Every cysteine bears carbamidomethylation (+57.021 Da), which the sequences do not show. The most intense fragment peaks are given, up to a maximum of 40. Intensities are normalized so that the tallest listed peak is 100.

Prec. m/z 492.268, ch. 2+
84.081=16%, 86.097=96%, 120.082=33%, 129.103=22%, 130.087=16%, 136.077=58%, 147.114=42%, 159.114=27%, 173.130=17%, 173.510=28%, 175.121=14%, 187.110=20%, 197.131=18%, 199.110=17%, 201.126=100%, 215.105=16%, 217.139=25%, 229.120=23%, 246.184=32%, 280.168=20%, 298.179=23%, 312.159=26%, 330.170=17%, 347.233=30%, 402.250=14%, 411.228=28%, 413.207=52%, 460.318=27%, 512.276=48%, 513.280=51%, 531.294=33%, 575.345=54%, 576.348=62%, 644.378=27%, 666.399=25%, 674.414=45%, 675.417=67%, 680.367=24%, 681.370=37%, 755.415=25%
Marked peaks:
147.114 → y1 +K
755.415 → y6
229.120 → b2 +DI
129.103 → y1-H2O
130.087 → y1-NH3
201.126 → a2
84.081 → Imm-K-NH3
86.097 → Imm-L/I
120.082 → Imm-F
Possible sequences:
  DIVNFFTK | 45%
Precursor neutral mass: 982.521 Da

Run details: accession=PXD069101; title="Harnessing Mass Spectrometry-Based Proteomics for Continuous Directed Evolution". Organism: Saccharomyces cerevisiae. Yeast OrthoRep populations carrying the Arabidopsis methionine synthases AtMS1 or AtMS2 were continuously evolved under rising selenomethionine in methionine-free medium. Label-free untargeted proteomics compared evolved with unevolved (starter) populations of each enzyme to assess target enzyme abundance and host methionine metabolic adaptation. Conditions of this sample: method: nano C18 LC, Orbitrap Fusion DDA, label-free. Digested with trypsin. Peptides were fragmented with HCD.